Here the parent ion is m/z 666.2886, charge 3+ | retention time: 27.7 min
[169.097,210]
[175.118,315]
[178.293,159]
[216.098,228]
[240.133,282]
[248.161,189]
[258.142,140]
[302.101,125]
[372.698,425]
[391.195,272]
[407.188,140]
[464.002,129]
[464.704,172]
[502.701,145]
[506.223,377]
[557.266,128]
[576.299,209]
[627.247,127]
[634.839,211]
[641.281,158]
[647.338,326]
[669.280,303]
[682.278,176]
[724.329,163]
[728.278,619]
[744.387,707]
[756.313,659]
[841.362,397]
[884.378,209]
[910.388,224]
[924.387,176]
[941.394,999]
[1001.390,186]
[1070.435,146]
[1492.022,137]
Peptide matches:
- ATGHSGGGCISQGQSYDTDR (confidence 0.99)
Modifications: none; Elemental formula: C78H121N27O33S; Precursor error: +4.9 ppm; Bond coverage: 10 of 19; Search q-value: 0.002; From protein: protein-ribulosamine 3-kinase (LOC113908062, A0A6J2AVY5); Location: 16-35; Organism: Zalophus californianus; Neutral mass: 1995.844 Da; Residues the ladder does not order: A1-C9, T18-D19
Assignments:
| m/z | ion |
|---|---|
| 175.12 | y1 |
| 391.20 | y3 |
| 506.22 | y4 |
| 669.28 | y5 |
| 756.31 | y6 |
| 884.38 | y7 |
| 941.39 | y8 |
| 728.28 | b9 |
| 841.36 | b10 |
| 464.70 | b11++ |
| 924.39 | y8-NH3 |
| 910.39 | b11-H2O |
| 216.10 | internal SQ |

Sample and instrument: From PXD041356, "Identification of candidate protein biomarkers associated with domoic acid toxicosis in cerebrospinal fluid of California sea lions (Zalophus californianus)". The biological material was derived from Zalophus californianus. Conditions of this sample: material: cerebrospinal fluid; setting: stranded animals in rehabilitation, collected post-mortem. Enzyme: trypsin. What were the spectra measured on? Orbitrap Fusion Lumos.